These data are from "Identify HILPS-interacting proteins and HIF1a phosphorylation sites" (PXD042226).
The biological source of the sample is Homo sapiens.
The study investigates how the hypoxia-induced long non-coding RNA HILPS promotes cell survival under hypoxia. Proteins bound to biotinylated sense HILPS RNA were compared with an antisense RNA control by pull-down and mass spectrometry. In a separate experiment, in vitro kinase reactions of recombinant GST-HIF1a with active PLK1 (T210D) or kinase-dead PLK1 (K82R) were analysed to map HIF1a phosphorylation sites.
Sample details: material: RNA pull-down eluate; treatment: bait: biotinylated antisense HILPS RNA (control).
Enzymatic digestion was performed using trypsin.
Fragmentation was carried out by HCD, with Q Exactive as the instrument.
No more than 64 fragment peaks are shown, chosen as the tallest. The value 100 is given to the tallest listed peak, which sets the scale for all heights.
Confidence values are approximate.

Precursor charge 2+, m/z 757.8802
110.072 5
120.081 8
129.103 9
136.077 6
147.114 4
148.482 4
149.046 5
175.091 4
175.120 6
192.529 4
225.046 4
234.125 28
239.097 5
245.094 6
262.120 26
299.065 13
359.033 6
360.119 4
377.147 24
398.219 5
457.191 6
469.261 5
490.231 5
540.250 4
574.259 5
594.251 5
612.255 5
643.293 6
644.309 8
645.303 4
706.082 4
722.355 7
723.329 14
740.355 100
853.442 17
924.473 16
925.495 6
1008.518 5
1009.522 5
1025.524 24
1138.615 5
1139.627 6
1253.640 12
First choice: NFDLTAIPC[Propionamide]ANHK
Confidence: 90%
Modified residues: propionamide on C9 | Precursor error: +7.3 ppm | Backbone bonds with an ion: 10 of 12 | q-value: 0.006 | Source protein: Acetyl-CoA carboxylase 1 (ACACA, Q13085) | Position in protein: 1388-1400 | Precursor neutral mass: 1513.746 Da | Order not shown by the fragments: N1-F2, N11-H12
Labelled peaks: [(740.355, "y6"), (234.125, "a2"), (262.120, "b2"), (1025.524, "y9"), (377.147, "b3"), (853.442, "y7"), (924.473, "y8"), (723.329, "y6-NH3"), (1253.640, "y11"), (129.103, "y1-H2O"), (644.309, "b6-H2O"), (120.081, "imm. F"), (643.293, "y5"), (245.094, "b2-NH3"), (1139.627, "y10 iso1"), (457.191, "internal PC[Propionamide]AN"), (1009.522, "y9-NH3 iso1"), (398.219, "y3"), (1138.615, "y10"), (594.251, "internal PC[Propionamide]ANH"), (490.231, "b4"), (469.261, "y4"), (110.072, "imm. H"), (1008.518, "y9-NH3"), (574.259, "b5-NH3"), (645.303, "b6-NH3"), (360.119, "b3-NH3"), (147.114, "y1")]